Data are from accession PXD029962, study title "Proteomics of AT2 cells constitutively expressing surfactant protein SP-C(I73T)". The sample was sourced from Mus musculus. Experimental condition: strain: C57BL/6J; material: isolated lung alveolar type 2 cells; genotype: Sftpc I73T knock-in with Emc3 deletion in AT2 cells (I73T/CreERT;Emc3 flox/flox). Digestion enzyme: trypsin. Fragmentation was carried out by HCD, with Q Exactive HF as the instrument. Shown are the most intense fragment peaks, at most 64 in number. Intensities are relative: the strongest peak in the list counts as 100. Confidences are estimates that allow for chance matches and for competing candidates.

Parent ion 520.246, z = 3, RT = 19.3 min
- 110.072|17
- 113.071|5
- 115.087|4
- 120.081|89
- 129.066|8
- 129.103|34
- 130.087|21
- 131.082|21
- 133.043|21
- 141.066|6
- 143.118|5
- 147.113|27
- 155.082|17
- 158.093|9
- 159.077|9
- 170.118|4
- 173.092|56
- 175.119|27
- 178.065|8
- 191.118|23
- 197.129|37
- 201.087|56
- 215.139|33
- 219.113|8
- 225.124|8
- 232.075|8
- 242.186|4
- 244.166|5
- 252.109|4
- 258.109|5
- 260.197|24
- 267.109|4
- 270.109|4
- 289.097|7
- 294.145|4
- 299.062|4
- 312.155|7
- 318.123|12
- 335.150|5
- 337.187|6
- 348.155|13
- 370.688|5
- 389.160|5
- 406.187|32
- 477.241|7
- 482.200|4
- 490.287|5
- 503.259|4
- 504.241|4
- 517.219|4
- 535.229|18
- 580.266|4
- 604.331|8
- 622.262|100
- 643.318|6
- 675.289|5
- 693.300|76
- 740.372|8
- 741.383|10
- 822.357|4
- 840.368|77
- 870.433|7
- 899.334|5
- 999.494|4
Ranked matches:
#1 ELSAC[+57.0215]QEHNTELK - 99%
Monoisotopic mass: 1557.7093 Da
Bonds covered: 6 of 12
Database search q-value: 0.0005
Protein: Coiled-coil domain containing 170 (Ccdc170, D3YXL0)
Measured neutral mass: 1557.716 Da
Stretches of unproven order: E1-Q6, T10-E11
Fragment matches:
110.072	imm H
129.103	y1-H2O
130.087	y1-NH3
133.043	imm C(cam)
147.113	y1
215.139	a2
225.124	b2-H2O
242.186	y2-H2O
260.197	y2
312.155	b3-H2O
490.287	y4
604.331	y5
741.383	y6
870.433	y7